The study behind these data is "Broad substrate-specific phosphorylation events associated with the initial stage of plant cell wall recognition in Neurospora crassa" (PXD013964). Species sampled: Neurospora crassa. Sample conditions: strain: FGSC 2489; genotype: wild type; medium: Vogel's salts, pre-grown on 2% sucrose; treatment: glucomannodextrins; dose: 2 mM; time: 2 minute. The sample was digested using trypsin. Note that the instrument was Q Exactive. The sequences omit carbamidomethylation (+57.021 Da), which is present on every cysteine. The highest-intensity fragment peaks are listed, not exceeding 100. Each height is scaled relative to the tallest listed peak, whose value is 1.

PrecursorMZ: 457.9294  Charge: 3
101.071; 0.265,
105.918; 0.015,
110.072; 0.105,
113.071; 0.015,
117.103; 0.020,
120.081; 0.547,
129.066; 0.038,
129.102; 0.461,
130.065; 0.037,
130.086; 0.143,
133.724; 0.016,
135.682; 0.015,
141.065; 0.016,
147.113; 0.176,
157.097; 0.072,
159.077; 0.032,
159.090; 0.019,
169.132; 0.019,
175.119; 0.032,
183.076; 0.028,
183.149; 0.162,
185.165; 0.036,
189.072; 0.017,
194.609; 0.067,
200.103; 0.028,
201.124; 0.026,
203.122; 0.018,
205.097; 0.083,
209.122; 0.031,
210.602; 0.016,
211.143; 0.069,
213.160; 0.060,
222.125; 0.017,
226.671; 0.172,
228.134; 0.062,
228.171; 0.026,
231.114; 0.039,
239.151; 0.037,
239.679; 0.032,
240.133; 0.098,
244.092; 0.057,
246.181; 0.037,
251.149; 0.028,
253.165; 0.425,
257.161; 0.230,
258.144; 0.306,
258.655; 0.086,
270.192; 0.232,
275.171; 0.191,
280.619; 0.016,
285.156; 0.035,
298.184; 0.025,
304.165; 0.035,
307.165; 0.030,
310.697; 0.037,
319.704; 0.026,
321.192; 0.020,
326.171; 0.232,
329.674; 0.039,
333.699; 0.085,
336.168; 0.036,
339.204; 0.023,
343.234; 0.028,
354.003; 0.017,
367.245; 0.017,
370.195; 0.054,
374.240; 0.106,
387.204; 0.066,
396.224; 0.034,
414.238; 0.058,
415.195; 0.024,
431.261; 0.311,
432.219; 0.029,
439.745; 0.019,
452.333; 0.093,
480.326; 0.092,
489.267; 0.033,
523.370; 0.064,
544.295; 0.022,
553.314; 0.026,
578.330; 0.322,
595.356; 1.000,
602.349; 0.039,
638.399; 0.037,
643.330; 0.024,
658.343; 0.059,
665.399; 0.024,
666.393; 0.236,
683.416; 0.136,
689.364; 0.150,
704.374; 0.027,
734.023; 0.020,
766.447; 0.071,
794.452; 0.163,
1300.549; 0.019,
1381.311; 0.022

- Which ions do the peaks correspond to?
  101.07: immonium Q
120.08: immonium F
129.10: y1-H2O
130.09: y1-NH3
147.11: y1
157.10: int(GV)
175.12: b3-H2O 2+
183.15: int(PL-CO)
200.10: int(AQ)
205.10: int(FG)
211.14: int(PL)
228.13: int(VQ)
253.17: b2-NH3
257.16: y2-H2O
258.14: y2-NH3
270.19: b2
275.17: y2
285.16: int(GVQ)
298.18: b5 2+
304.17: int(FGV)
326.17: int(PLD)
333.70: b6 2+
367.25: b3
374.24: y3
414.24: y4-NH3
431.26: y4
452.33: a4
480.33: b4
578.33: y5
595.36: b5
638.40: a6
666.39: b6
689.36: y6-NH3
794.45: b7

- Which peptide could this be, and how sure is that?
  LRPLDAQFGVQK
Certainty: 0.99
Competing matches: none found

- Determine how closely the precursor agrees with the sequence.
  Theory gives m/z 457.9296; the error is then -0.5 ppm.

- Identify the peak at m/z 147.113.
  That's y1 at m/z 147.113, in other words the last residue (K), charge 1+.